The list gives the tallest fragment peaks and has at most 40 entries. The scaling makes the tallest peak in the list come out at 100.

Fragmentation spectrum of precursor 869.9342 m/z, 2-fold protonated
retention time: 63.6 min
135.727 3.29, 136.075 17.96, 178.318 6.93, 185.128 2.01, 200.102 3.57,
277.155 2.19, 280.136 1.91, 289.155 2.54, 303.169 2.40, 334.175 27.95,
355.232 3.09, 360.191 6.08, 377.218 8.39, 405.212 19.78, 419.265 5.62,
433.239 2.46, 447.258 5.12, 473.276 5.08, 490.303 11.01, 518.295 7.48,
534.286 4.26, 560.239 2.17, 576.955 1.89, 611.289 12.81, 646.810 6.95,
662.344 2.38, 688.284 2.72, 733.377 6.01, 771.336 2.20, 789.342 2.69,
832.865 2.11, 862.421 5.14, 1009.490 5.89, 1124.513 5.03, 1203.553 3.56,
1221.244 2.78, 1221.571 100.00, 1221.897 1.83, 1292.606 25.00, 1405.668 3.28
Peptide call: LGYIAPDFEAQTTQGK
Confidence: weak, 50%
Not ruled out: LGYLAPDFEAQTTQGK - weak, 50%
The I/L forms fit the peaks equally well.
Assignments (top candidate): {"433.24": "y4", "534.29": "y5", "662.34": "y6", "733.38": "y7", "862.42": "y8", "1009.49": "y9", "1124.51": "y10", "1221.57": "y11", "611.29": "y11^2", "1292.61": "y12", "646.81": "y12^2", "334.18": "b3", "447.26": "b4", "518.30": "b5", "1203.55": "y11-H2O", "419.27": "a4", "490.30": "a5", "185.13": "int. IA", "200.10": "int. AQ", "277.16": "int. YI", "405.21": "int. GYIA", "136.08": "imm Y"}

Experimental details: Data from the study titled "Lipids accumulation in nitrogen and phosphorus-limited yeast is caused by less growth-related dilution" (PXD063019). The study covers Yarrowia lipolytica and Rhodotorula toruloides. The sample: strain: IFO0880; material: cells; method: label-free data-dependent acquisition, Orbitrap Fusion Lumos. Peptides were produced with trypsin as the protease. The spectra were recorded with HCD fragmentation.